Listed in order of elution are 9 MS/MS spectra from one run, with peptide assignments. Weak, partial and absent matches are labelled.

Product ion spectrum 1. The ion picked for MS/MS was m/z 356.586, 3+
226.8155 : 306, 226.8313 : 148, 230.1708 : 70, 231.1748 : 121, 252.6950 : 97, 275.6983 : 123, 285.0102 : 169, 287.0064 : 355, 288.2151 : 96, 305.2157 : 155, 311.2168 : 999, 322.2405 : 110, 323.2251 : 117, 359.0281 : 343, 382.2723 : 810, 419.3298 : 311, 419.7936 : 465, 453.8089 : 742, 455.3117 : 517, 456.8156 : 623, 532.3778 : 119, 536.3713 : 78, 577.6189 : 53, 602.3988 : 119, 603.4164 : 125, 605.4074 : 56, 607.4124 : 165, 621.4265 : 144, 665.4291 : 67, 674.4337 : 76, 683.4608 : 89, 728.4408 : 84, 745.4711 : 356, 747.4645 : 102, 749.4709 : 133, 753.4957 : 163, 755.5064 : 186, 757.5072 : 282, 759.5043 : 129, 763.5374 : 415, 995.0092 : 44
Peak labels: no ion series assigned
Rank 1: unidentified

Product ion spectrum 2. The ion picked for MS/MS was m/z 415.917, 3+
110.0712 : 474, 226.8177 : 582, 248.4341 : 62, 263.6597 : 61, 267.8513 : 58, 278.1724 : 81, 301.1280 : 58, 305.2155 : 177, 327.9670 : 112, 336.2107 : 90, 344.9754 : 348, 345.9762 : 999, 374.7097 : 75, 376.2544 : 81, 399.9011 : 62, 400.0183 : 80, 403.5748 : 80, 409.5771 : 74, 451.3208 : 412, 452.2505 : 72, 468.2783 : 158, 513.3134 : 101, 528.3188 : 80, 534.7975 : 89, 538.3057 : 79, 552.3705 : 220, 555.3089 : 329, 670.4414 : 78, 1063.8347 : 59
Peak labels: no ion series assigned
Rank 1: unassigned

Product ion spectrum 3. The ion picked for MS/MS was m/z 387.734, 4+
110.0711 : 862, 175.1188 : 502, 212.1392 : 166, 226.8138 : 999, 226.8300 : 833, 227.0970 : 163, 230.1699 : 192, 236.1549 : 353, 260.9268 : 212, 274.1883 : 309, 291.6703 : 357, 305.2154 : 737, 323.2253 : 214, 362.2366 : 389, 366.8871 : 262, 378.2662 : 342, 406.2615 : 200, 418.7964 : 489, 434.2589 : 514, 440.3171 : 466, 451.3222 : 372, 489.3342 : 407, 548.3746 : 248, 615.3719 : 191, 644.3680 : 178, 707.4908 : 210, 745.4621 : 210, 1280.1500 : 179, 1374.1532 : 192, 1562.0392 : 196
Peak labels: no ion series assigned
Rank 1: unidentified

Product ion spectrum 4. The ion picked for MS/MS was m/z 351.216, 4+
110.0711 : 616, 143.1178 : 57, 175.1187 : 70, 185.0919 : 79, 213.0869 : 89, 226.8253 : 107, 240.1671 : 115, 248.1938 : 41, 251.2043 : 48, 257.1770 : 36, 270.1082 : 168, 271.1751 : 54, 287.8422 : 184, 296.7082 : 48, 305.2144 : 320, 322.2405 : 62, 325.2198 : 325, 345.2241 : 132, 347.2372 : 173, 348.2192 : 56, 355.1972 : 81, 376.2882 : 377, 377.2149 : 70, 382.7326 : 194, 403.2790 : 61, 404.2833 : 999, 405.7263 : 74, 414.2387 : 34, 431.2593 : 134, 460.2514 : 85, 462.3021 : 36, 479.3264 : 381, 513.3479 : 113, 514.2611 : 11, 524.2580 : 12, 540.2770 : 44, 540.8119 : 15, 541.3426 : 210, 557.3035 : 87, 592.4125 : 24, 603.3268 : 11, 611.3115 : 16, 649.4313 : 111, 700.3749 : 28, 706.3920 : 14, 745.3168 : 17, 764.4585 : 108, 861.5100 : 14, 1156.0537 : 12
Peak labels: no ion series assigned
Rank 1: not identified

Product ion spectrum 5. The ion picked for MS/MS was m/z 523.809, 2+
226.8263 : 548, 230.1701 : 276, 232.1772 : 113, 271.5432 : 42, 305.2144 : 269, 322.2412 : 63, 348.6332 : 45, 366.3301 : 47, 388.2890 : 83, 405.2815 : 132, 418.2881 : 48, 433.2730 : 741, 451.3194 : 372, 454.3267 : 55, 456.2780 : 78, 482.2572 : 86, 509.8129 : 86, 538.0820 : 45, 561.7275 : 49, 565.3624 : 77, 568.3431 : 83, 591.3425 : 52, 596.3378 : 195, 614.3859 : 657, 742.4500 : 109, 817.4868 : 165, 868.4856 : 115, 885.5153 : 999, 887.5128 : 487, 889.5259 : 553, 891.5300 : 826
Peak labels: no ion series assigned
Rank 1: not identified

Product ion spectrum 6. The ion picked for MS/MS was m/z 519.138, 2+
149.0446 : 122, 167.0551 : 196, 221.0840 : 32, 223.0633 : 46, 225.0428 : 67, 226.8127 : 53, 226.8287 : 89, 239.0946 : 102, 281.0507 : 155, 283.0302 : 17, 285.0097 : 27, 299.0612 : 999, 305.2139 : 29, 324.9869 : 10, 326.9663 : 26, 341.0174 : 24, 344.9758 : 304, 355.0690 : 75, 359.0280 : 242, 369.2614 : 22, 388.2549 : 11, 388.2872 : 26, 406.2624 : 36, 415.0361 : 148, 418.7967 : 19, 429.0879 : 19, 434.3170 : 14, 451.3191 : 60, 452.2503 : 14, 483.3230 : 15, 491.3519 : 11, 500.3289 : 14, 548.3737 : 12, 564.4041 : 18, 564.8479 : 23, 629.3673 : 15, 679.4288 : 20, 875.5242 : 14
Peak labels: no ion series assigned
Rank 1: unknown

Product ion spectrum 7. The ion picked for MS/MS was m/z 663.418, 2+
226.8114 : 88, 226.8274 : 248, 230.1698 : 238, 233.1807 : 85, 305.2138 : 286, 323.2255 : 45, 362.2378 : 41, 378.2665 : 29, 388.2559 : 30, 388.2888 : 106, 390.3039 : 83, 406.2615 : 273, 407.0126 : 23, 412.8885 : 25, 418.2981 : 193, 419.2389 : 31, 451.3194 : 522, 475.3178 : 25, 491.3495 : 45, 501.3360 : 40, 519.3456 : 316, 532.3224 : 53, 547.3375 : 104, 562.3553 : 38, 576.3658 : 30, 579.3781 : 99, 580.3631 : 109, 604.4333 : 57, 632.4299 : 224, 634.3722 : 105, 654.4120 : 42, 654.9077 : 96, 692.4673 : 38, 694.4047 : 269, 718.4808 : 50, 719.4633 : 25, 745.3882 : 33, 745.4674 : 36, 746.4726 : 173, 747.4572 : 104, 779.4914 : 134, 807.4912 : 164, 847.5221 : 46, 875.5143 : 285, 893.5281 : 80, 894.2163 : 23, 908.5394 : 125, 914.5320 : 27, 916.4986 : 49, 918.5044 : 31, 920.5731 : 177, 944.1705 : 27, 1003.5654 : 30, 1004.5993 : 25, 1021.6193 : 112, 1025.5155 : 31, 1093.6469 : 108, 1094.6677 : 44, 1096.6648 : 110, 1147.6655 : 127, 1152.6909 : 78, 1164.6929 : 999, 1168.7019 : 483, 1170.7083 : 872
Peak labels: no ion series assigned
Rank 1: no confident match

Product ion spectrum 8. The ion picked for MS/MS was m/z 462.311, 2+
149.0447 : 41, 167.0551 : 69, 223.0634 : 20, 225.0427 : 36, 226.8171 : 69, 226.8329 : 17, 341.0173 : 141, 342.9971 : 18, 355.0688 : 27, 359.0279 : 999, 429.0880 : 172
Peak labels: no ion series assigned
Rank 1: not identified

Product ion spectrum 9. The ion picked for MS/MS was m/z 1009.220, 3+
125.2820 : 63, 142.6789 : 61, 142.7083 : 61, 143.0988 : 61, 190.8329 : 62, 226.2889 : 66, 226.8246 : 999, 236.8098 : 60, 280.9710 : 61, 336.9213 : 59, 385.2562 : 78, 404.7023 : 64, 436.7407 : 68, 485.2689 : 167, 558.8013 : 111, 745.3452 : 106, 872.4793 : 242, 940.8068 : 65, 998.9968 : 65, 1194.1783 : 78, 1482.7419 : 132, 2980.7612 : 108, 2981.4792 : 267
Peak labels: no ion series assigned
Rank 1: no peptide assigned

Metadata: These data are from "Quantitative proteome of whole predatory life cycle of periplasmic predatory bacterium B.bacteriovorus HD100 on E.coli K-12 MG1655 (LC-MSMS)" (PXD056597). Species sampled: Bdellovibrio bacteriovorus HD100. Recorded for this sample: strain: HD100 and K-12 MG1655; material: cell pellet; genotype: wild type; medium: Ca/HEPES buffer. Digestion: trypsin. Measured on Orbitrap Fusion Lumos.